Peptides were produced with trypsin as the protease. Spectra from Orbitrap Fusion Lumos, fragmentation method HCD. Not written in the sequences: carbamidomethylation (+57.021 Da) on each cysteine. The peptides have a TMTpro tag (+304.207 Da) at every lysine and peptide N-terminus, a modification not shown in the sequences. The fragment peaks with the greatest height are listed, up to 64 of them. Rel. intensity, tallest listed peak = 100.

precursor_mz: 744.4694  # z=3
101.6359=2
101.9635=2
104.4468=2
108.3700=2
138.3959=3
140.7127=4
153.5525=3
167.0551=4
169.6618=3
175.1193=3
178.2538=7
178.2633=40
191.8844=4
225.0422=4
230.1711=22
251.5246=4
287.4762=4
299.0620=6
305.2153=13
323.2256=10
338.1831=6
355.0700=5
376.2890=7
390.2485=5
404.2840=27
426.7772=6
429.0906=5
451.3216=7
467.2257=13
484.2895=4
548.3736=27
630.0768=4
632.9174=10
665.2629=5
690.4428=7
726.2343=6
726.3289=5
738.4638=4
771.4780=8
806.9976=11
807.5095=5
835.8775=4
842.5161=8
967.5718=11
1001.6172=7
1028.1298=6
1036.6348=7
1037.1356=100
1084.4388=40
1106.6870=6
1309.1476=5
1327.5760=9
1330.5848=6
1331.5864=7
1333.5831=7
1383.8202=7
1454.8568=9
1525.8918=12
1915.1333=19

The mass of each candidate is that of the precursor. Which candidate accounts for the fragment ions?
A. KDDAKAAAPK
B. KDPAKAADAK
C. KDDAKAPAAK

Answer A: KDDAKAAAPK.

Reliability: 99%
Interpreted peaks:
305.22  tag ion
426.78  b2++
451.32  y1+
484.29  b3++
548.37  y2+
632.92  y7++
690.44  y4+
738.46  parent-H2O+++
771.48  b6++
807.00  b7++
842.52  b8++
967.57  b3+